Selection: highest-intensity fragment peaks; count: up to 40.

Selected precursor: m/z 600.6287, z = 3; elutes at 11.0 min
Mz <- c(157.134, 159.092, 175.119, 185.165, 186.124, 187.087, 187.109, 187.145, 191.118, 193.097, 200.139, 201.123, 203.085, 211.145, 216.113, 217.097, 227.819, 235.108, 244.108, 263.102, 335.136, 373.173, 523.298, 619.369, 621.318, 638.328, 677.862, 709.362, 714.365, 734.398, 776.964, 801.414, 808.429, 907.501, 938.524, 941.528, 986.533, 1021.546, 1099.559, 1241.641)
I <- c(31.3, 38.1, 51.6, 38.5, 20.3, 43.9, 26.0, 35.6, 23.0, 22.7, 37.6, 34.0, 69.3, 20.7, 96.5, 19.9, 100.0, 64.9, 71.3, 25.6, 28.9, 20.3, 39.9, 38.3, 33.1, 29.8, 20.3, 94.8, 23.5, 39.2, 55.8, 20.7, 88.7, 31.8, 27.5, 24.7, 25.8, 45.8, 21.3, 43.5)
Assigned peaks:
216.113 a2
709.362 y6
808.429 y7
244.108 b2
175.119 y1
1021.546 y9
1241.641 y11
523.298 y4
159.092 imm. W
621.318 y11++
907.501 y8
638.328 y5
335.136 internal-GYN
373.173 internal-SDIG
677.862 y12++
Candidate: GWSDIGYNVVADKYGR
P(correct): 0.99
Molecular formula: C81H118N22O25
Monoisotopic mass: 1798.8638 Da
Precursor mass error: +0.2 ppm
Bond coverage: 10 of 15
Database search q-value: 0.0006
Precursor neutral mass: 1798.864 Da
Residues whose order the peaks leave open: G1-W2, S3-D4, G6-Y7, K13-G15

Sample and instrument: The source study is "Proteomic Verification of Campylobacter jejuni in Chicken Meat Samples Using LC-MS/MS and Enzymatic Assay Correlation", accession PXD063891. The sample: material: bacterial colonies isolated from retail chicken meat; medium: selective agar, microaerobic, 37 °C; extract: whole-cell lysate, in-gel trypsin digest. The proteins underwent trypsin digestion. The instrument was Orbitrap Exploris 240.